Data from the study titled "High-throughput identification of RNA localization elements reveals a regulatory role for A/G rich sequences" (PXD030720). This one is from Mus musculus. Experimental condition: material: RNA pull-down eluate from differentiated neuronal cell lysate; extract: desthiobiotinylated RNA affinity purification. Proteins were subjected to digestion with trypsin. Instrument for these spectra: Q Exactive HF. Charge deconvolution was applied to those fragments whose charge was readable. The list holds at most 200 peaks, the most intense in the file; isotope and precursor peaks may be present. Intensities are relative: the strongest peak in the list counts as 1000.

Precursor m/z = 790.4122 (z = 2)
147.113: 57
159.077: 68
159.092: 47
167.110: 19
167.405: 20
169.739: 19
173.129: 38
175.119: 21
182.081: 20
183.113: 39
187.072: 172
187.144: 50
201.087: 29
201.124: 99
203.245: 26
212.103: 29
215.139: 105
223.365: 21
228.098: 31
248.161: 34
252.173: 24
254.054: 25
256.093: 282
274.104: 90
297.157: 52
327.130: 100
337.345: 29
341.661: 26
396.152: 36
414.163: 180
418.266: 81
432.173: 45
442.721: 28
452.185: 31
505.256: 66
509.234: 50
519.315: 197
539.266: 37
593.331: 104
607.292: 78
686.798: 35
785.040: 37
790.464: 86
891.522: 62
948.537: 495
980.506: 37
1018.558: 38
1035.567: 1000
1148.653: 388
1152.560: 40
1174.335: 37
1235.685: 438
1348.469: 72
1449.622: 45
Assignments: 147.11 y1; 159.08 a2; 173.13 SL-CO internal; 183.11 SL-H2O internal; 187.07 b2; 187.14 LT-CO internal; 201.12 SL internal; 215.14 LT internal; 248.16 y2; 256.09 b3-H2O; 274.10 b3; 327.13 b4-H2O; 414.16 b5-H2O; 418.27 y4; 432.17 b5; 519.32 y5; 891.52 y9; 948.54 y10; 1035.57 y11; 1148.65 y12; 1235.69 y13
Interpretation: DASASLSGTSALTGLTK (prob. 99%)
Modified residues: none | Molecular formula: C65H114N18O27 | Theoretical neutral mass: 1578.8101 Da | Mass error: -0.1 ppm | Bonds covered: 11 of 16 | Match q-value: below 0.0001 | Protein: Integrator complex subunit 1 (Ints1, Q6P4S8) | Measured neutral mass: 1578.810 Da